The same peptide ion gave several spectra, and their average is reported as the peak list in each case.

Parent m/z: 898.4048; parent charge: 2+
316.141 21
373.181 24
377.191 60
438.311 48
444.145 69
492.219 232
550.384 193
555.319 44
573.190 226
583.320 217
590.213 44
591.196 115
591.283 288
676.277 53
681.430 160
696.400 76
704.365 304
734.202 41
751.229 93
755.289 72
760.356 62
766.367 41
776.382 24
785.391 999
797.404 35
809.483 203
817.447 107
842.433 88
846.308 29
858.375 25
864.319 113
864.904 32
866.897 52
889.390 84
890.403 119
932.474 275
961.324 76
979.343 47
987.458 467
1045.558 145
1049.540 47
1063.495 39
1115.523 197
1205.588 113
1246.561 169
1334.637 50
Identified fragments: 377.191 = y3 +AMR | 492.219 = y4 +D | 591.283 = y5 +V | 704.365 = y6 +L | 817.447 = y7 +L | 932.474 = y8 +D | 1045.558 = y9 +I | 1205.588 = y10 +C[Carbamidomethyl] | 1334.637 = y11 +E | 760.356 = y13 2+ +AN | 591.196 = b5 | 751.229 = b6 +C[Carbamidomethyl] | 864.319 = b7 +I | 979.343 = b8 +D | 444.145 = b4-H2O | 573.190 = b5-H2O | 734.202 = b6-NH3 | 846.308 = b7-H2O | 961.324 = b8-H2O | 889.390 = parent-H2O 2+
Peptide matches: {"EM[Oxidation]ANEC[Carbamidomethyl]IDLLVDAMR": "99%"}
Modifications: oxidation on M2 and carbamidomethylation on C6
Chemical formula: C72H122N20O27S3
Theoretical neutral mass: 1794.7950 Da
Bonds covered: 10 of 14

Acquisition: Source species: Zea mays. MS2 fragmentation method: CID.